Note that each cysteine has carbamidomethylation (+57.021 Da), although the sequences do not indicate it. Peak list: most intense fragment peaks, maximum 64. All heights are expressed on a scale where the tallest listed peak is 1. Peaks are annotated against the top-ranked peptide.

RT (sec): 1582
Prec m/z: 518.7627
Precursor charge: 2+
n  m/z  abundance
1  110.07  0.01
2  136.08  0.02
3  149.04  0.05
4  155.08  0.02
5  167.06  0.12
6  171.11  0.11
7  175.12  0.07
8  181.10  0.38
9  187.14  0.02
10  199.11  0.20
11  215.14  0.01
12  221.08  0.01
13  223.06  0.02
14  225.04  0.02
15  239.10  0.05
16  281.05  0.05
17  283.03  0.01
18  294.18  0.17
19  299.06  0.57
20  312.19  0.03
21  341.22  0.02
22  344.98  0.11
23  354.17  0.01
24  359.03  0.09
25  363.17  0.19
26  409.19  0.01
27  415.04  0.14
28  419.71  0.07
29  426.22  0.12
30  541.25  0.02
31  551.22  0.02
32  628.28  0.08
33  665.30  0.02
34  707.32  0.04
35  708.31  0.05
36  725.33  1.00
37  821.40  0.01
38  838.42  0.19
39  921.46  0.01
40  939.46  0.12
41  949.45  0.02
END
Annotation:
y1: 175.12
y3: 426.22
y4: 541.25
y5: 628.28
y6^2: 363.17
y7: 838.42
y7^2: 419.71
y8: 939.46
b2: 199.11
b3: 312.19
y3-17: 409.19
y6-18^2: 354.17
y8-18: 921.46
b2-18: 181.10
b3-18: 294.18
a2: 171.11
internal-TL-28: 187.14
internal-TL: 215.14
internal-PSDNH: 551.22
imm(H): 110.07
Match: PTLPSDNHR (very strong)
PTMs: none
Chemical formula: C43H69N15O15
Source protein: Ataxin-1 (ATXN1, P54253)
Residues: 31-39
Protein's organism: Homo sapiens

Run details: organism=Homo sapiens. Peptides were fragmented with HCD.